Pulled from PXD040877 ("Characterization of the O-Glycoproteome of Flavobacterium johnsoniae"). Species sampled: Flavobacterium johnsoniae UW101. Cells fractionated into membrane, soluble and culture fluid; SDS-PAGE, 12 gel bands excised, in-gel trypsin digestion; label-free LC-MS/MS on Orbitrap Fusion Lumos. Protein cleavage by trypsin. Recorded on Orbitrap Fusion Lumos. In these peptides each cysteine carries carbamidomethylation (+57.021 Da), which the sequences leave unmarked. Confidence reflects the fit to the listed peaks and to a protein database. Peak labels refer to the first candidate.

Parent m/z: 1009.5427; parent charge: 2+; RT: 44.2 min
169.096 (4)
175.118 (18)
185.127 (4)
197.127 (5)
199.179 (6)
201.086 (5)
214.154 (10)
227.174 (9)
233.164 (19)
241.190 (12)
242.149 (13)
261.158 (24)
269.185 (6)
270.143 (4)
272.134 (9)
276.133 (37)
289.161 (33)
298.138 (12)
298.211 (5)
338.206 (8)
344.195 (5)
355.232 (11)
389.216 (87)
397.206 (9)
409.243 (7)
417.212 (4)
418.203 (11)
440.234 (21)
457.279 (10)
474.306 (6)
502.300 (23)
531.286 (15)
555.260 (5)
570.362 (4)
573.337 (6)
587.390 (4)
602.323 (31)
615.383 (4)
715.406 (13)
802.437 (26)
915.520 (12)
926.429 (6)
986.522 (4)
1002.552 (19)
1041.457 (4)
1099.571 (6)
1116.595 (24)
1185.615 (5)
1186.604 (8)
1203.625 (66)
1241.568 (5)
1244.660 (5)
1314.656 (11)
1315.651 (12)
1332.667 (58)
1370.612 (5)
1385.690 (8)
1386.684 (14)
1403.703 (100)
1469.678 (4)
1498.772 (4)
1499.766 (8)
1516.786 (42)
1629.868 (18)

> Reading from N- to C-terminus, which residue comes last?
R, that is, arginine.

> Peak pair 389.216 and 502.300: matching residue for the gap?
The spacing of 113.084 matches leucine or isoleucine (L/I), whose residue mass is 113.084.

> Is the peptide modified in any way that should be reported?
Modifications to report: none.

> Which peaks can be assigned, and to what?
- 175.118: y1 +R
- 289.161: y2 +N
- 418.203: y3 +E
- 531.286: y4 +L
- 602.323: y5 +A
- 715.406: y6 +I
- 802.437: y7 +S
- 915.520: y8 +L
- 1002.552: y9 +S
- 1116.595: y10 +N
- 1203.625: y11 +S
- 1332.667: y12 +E
- 1403.703: y13 +A
- 1516.786: y14 +L
- 1629.868: y15 +L
- 261.158: b2 +IF
- 389.216: b3 +Q
- 502.300: b4 +L
- 615.383: b5 +L
- 272.134: y2-17
- 1099.571: y10-17
- 1185.615: y11-18
- 1186.604: y11-17
- 1314.656: y12-18
- 1315.651: y12-17
- 1385.690: y13-18
- 1386.684: y13-17
- 1498.772: y14-18
- 1499.766: y14-17
- 233.164: a2
- 474.306: a4
- 587.390: a5
- 185.127: internal LA
- 199.179: internal LL-28
- 201.086: internal AE
- 214.154: internal QL-28
- 227.174: internal LL
- 242.149: internal QL
- 276.133: internal FQ
- 298.211: internal LLA
- 355.232: internal QLL

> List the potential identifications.
IFQLLAESNSLSIALENR - confident, 99%

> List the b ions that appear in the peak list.
b2, b3, b4 and b5.

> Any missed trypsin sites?
None.